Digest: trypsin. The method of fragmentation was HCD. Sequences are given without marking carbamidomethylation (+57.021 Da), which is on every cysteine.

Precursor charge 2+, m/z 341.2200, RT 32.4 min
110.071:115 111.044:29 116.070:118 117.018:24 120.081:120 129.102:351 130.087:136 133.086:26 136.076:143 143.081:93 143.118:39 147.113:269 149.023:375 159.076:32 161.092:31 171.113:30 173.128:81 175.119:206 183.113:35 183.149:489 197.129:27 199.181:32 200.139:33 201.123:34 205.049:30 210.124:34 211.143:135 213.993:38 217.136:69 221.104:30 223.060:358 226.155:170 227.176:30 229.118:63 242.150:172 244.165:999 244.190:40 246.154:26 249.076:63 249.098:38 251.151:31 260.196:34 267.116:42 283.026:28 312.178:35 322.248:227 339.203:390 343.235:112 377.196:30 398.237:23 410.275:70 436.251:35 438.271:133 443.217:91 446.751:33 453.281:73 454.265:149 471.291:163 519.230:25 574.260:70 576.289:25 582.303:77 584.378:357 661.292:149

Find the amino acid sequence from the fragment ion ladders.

Taking the precursor at m/z 341.2200 with its charge of 2+, we get a neutral mass of 680.425 Da.

y ions: C-terminus first, starting mass water plus a proton (19.018):
y1 147.113: +128.095 = K
y2 244.165: +97.052 = P
y3 343.235: +99.070 = V
y4 471.291: +128.056 = Q
y5 584.378: +113.087 = L/I
From the last y ion to the whole peptide (MH+): 97.05 = P

b ladder from the N-terminus, baseline proton = 1.007:
b2 211.143: +210.136 = maybe L/I + P; order not shown
b3 339.203: +128.060 = Q
b4 438.271: +99.068 = V
The whole peptide (MH+ - H2O) lies 225.15 above the last b ion, matching maybe K + P; order not shown

Record: peptide PLQVPK, matched; mass 680.422 Da, calculated. The mass differences alone cannot distinguish L from I.

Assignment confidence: 90%
Ions assigned: y1 = 147.113, y2 = 244.165, y3 = 343.235, y4 = 471.291, y5 = 584.378, b2 = 211.143, b3 = 339.203, b4 = 438.271, y1-H2O = 129.102, y1-NH3 = 130.087, y2-H2O = 226.155, y4-H2O = 453.281, y4-NH3 = 454.265, a2 = 183.149, a4 = 410.275, int VP = 197.129, int LQ = 242.150